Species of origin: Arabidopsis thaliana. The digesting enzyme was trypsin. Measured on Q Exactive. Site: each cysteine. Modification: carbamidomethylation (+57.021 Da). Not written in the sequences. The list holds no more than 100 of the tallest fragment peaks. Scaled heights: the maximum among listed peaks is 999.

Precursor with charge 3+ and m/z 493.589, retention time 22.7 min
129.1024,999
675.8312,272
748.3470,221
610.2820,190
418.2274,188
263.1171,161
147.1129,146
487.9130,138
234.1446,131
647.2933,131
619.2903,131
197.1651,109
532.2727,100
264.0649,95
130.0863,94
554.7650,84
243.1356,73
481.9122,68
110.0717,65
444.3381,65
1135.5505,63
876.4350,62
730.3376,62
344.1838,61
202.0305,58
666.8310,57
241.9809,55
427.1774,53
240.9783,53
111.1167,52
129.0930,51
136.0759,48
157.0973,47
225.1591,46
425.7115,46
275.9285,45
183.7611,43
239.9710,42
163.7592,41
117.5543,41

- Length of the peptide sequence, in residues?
  The peptide has 13 residues.

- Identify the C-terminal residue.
  Residue: lysine (K).

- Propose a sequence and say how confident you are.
  KLETMKTDNPSSK (confident, 99%)

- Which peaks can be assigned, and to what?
  y1-H2O = 129.10 | y12++ = 675.83 | y7 = 748.35 | y11-H2O++ = 610.28 | y4 = 418.23 | y1 = 147.11 | precursor-NH3+++ = 487.91 | y2 = 234.14 | y6 = 647.29 | y11++ = 619.29 | y5 = 532.27 | y1-NH3 = 130.09 | y10++ = 554.77 | internal-LE = 243.14 | y8 = 876.44 | y7-H2O = 730.34 | internal-LET = 344.18 | b12++ = 666.83 | b2-NH3 = 225.16

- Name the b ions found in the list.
  b12.

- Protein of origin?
  Calcium load-activated calcium channel (Q8LDF3), residues 57 to 69; the same sequence is also encoded elsewhere (other genes: 1).

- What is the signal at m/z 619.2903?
  The signal at m/z 619.2903 is annotated y11++: the last 11 residues (ETMKTDNPSSK), charge 2+.

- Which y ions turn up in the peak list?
  y1, y2, y4, y5, y6, y7, y8, y10, y11 and y12.